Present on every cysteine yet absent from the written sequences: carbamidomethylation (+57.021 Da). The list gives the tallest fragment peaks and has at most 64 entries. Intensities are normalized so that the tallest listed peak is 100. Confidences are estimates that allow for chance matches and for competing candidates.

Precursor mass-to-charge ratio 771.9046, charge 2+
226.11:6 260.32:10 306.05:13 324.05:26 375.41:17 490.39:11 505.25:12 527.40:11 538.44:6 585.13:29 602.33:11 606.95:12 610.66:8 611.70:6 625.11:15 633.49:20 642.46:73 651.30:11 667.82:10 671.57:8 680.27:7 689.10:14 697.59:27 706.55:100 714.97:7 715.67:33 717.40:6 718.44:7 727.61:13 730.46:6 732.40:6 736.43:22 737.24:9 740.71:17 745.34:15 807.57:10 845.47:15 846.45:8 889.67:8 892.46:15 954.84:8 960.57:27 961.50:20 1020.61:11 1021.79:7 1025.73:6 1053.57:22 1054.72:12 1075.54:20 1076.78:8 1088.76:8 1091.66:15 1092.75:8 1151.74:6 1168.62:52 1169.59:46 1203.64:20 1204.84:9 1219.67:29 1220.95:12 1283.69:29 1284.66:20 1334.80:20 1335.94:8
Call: AHDKAQRFVDDKL, probability 99%
Error: -0.3 ppm
Intensity explained: 60%
From protein: Heat shock protein hsp9 (hsp9, P50519)
Organism: Schizosaccharomyces pombe
Order not shown by the fragments: A1-H2, F8-V9
Annotated peaks: y2 = 260.32; y3 = 375.41; y4 = 490.39; y6 = 736.43; y7 = 892.46; y8 = 1020.61; y9 = 1091.66; y10 = 1219.67; y10(2+) = 610.66; y11 = 1334.80; y11(2+) = 667.82; b3 = 324.05; b6 = 651.30; b7 = 807.57; b9 = 1053.57; b9(2+) = 527.40; b10 = 1168.62; b11 = 1283.69; b11(2+) = 642.46; b12(2+) = 706.55; y6-H2O = 718.44; y12-H2O(2+) = 727.61; b5-H2O = 505.25; b10-NH3 = 1151.74; a9 = 1025.73; y6 M+1 = 737.24; y8 M+1 = 1021.79; b9 M+1 = 1054.72; y9 M+1 = 1092.75; b10 M+1 = 1169.59; b11 M+1 = 1284.66; y11 M+1 = 1335.94

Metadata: The sample originates from Schizosaccharomyces pombe OY26. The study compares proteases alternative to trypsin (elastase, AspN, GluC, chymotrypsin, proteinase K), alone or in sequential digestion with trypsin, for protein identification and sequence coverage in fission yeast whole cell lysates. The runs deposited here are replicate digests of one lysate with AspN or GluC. The sample: strain: oy26; material: whole cell lysate; extract: in-gel digest with GluC. Proteolytic enzyme: Glu-C. Spectra from LTQ Orbitrap Elite, fragmentation method CID. Fragment masses are of low resolution, good to about 0.5 m/z.